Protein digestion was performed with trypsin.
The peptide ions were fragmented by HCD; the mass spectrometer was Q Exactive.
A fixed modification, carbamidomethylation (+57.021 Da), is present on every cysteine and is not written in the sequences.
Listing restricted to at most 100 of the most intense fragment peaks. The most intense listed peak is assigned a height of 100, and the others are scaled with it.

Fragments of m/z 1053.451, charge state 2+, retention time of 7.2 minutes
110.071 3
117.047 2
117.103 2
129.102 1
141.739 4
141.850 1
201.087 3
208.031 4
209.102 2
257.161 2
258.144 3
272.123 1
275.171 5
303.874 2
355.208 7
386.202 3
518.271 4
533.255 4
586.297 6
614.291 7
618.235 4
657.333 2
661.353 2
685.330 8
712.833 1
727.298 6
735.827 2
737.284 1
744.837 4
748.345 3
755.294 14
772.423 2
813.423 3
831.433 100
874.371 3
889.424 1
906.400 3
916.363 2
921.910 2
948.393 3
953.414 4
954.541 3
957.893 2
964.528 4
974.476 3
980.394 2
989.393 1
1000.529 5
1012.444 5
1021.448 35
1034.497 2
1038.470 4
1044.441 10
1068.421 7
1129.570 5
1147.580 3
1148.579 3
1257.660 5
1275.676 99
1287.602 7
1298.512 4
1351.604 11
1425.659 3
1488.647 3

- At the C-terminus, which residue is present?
  K, that is, lysine.

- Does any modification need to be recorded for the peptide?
  Yes, the peptide bears oxidation on M14.

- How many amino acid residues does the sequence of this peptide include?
  The peptide is 19 residues long.

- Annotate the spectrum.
  275.171: y2, 533.255: y4, 661.353: y5, 1038.470: y8, 1351.604: y11, 1488.647: y12, 744.837: y12²⁺, 874.371: y15²⁺, 201.087: b2, 272.123: b3, 618.235: b7, 755.294: b8, 1068.421: b11, 1298.512: b13, 916.363: b17²⁺, 980.394: b18²⁺, 129.102: y1-H2O, 257.161: y2-H2O, 258.144: y2-NH3, 386.202: y3-H2O, 974.476: y8-CH4SO, 1021.448: y8-NH3, 1287.602: y11-CH4SO, 712.833: y12-CH4SO²⁺, 735.827: y12-H2O²⁺, 737.284: b8-H2O, 727.298: a8, 1044.441: precursor-H2O²⁺, 110.071: imm(H)

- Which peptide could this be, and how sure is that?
  AEASSGDHPTDTEM[+15.9949]KEEQK
Probability: 99%